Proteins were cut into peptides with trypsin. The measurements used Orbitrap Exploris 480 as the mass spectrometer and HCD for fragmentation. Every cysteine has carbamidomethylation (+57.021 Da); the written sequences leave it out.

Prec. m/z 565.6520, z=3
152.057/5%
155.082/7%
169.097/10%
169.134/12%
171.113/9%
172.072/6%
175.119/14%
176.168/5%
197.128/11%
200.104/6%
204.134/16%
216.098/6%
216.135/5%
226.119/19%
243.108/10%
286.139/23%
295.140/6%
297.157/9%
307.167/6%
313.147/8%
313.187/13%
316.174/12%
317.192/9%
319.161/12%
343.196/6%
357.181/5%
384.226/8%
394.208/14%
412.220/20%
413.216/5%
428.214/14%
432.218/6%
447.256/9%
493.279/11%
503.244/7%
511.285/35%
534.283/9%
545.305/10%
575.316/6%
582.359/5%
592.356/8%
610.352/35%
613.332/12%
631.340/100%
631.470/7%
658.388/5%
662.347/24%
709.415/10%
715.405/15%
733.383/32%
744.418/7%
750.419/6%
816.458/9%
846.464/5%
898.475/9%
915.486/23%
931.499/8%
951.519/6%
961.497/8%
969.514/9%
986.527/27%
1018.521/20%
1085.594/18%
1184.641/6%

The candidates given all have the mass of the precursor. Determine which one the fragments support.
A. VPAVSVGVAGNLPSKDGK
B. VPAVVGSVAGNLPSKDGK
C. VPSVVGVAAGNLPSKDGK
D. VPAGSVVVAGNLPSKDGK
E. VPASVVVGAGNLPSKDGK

Answer: D
Count the b and y ions that match: 14 for A, 14 for B, 12 for C, 17 for D and 12 for E.

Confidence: 0.98
Matched peaks:
mz,ion
169.10,internal-PA
169.13,a_2
172.07,internal-GN
197.13,b_2
204.13,y_2
216.10,internal-AGS
216.14,internal-SK
226.12,internal-PAG
243.11,internal-AGN
307.17,y_6-H2O++
313.15,internal-PAGS
313.19,internal-PSK
316.17,y_6++
319.16,y_3
343.20,internal-GSVV
384.23,a_5
394.21,b_5-H2O
412.22,b_5
428.21,internal-PSKD
447.26,y_4
493.28,b_6-H2O
511.29,b_6
534.28,y_5
582.36,a_7
592.36,b_7-H2O
610.35,b_7
613.33,y_6-H2O
631.34,y_6
709.42,b_8
744.42,y_7
898.48,y_9-NH3
915.49,y_9
951.52,b_11
969.51,y_10-NH3
986.53,y_10
1085.59,y_11
1184.64,y_12
Further peaks fit a co-eluting peptide: IGDLASAEVTR/2 at m/z 566.30, with b_2 171.11, y_1 175.12, b_3 286.14, y_5 575.32, y_6 662.35, y_7 733.38, y_8 846.46, y_9 961.50